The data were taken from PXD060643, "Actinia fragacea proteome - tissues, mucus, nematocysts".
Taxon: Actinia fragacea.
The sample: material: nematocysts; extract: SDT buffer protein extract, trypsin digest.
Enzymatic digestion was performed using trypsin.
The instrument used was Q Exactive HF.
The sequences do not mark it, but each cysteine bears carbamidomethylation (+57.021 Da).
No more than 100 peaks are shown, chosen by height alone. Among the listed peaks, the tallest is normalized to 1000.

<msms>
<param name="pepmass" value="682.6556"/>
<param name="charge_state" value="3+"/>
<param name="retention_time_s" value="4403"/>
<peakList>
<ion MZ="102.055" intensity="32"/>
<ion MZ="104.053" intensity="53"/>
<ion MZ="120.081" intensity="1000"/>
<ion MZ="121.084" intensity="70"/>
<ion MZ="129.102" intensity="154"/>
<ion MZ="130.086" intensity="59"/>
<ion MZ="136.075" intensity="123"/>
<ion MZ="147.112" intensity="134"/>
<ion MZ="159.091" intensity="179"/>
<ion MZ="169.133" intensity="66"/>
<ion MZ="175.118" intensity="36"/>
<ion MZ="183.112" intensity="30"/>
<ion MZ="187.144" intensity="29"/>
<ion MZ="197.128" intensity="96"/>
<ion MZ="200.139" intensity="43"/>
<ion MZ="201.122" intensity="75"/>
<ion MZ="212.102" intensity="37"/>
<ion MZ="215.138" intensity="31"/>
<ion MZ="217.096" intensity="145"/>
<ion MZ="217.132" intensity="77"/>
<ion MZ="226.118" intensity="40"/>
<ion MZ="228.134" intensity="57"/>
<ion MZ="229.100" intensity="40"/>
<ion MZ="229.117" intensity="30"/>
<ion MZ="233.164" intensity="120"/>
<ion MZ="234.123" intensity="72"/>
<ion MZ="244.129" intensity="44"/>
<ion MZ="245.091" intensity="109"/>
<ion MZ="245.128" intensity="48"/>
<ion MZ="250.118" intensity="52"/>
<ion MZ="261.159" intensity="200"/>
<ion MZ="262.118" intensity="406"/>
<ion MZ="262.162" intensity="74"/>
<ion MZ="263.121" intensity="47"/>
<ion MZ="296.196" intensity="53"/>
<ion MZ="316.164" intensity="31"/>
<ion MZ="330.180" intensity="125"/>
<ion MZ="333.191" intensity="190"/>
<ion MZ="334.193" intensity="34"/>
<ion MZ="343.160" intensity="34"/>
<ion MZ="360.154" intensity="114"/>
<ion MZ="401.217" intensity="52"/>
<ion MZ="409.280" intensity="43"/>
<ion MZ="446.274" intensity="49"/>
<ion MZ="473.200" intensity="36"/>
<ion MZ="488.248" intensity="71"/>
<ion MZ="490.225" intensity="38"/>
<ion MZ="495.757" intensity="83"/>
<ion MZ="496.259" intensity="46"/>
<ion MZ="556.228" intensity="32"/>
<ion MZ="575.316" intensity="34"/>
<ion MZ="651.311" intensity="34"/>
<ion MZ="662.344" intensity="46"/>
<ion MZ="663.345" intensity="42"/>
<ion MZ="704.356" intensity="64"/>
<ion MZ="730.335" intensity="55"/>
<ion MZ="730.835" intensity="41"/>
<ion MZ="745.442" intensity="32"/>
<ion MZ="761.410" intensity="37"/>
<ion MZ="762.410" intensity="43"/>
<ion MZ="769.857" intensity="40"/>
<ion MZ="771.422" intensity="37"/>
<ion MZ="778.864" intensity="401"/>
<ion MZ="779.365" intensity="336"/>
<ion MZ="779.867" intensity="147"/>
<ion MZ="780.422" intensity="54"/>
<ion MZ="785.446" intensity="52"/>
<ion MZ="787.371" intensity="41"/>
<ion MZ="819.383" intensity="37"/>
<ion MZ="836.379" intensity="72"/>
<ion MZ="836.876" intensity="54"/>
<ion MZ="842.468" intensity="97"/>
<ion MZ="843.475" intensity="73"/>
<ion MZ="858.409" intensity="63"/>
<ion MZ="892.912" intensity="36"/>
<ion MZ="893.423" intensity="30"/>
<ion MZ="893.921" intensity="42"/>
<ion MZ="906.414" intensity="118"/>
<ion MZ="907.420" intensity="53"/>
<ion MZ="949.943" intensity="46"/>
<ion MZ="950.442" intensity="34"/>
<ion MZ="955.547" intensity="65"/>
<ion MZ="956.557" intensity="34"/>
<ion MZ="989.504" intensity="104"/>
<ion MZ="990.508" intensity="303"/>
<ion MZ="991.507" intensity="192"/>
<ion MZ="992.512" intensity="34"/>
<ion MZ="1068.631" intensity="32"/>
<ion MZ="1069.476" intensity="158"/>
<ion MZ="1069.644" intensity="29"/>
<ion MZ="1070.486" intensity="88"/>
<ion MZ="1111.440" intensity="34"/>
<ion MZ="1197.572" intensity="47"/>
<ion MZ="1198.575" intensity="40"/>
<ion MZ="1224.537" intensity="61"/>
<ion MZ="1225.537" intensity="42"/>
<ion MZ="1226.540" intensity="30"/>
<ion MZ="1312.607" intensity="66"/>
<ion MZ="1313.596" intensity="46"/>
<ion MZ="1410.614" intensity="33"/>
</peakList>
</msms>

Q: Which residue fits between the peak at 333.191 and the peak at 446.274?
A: The difference is 113.083, which corresponds to leucine or isoleucine (L/I), residue mass 113.084.

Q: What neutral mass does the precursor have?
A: Taking the proton mass 1.00728 off the m/z and then multiplying by 3 gives 2044.945 Da.

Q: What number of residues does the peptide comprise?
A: Peptide length = 16 residues.

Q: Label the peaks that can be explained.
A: 102.055 -> immonium E, 120.081 -> immonium F, 121.084 -> immonium F M+1, 129.102 -> y1-H2O, 130.086 -> y1-NH3, 136.075 -> immonium Y, 147.112 -> y1, 159.091 -> immonium W, 200.139 -> internal NL-CO, 201.122 -> internal LD-CO, 217.132 -> internal PF-CO, 228.134 -> internal NL, 229.117 -> internal LD, 234.123 -> a2, 244.129 -> internal DK, 245.091 -> b2-NH3, 245.128 -> internal PF, 262.118 -> b2, 263.121 -> b2 M+1, 316.164 -> y2-NH3, 333.191 -> y2, 334.193 -> y2 M+1, 343.160 -> internal NLD, 360.154 -> internal DPF, 446.274 -> y3, 473.200 -> b4-NH3, 488.248 -> internal PFDK, 490.225 -> b4, 575.316 -> y4, 651.311 -> internal PFDKY, 704.356 -> y5, 730.335 -> y11^2, 730.835 -> y11^2 M+1, 769.857 -> y12-H2O^2, 778.864 -> y12^2, 779.365 -> y12^2 M+1, 779.867 -> y12^2 M+2, 819.383 -> y6, 836.379 -> y13^2, 836.876 -> y13^2 M+1, 892.912 -> y14^2, 906.414 -> y7, 907.420 -> y7 M+1, 949.943 -> y15^2, 950.442 -> y15^2 M+1, 1069.476 -> y8, 1070.486 -> y8 M+1, 1197.572 -> y9, 1198.575 -> y9 M+1, 1312.607 -> y10

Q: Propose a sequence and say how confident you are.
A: FNLDPFDKYSDEELWK (99%)

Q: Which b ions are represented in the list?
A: b2 and b4.

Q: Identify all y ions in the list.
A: y1, y2, y3, y4, y5, y6, y7, y8, y9, y10, y11, y12, y13, y14 and y15.

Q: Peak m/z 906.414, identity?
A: m/z 906.414, ion y7, the last 7 residues (SDEELWK), charge 1+.

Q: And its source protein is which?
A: ABC-type glutathione-S-conjugate transporter (LOC116297984, A0A6P8I0P4, Actinia tenebrosa), residues 1340 to 1355 (shared; other genes: 1).